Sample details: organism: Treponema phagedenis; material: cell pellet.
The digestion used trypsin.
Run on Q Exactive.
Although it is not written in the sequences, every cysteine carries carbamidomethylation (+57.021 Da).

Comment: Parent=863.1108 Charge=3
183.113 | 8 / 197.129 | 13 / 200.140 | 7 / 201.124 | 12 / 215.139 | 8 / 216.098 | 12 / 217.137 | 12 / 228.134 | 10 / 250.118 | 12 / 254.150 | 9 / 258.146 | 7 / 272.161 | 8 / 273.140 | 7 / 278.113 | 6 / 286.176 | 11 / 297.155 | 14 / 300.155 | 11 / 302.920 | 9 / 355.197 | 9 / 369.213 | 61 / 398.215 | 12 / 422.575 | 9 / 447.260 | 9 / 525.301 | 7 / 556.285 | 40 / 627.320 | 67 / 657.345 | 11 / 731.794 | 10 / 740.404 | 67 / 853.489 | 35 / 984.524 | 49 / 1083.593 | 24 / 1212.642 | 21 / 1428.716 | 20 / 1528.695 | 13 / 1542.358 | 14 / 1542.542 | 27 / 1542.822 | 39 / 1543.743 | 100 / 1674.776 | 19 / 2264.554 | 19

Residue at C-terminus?
Lysine, K.

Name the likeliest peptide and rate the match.
TALTVGVGTIMDSEEVMILATGHNK, 98%

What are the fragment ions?
398.215 is y3, 556.285 is y5, 627.320 is y6, 740.404 is y7, 853.489 is y8, 984.524 is y9, 1083.593 is y10, 1212.642 is y11, 1428.716 is y13, 1543.743 is y14, 1674.776 is y15, 286.176 is b3, 369.213 is b4-H2O, 525.301 is b6-H2O, 183.113 is int. TV-H2O, 197.129 is int. LT-H2O, 201.124 is int. TV, 215.139 is int. LT, 254.150 is int. GTI-H2O, 258.146 is int. TVG, 272.161 is int. GTI

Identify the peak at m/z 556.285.
Assignment for m/z 556.285: y5, i.e. the last 5 residues (TGHNK), charge 1+.

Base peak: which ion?
mz=1543.743; ion=y14; description=the last 14 residues (DSEEVMILATGHNK), charge 1+

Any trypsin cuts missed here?
It has none.

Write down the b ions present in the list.
b3.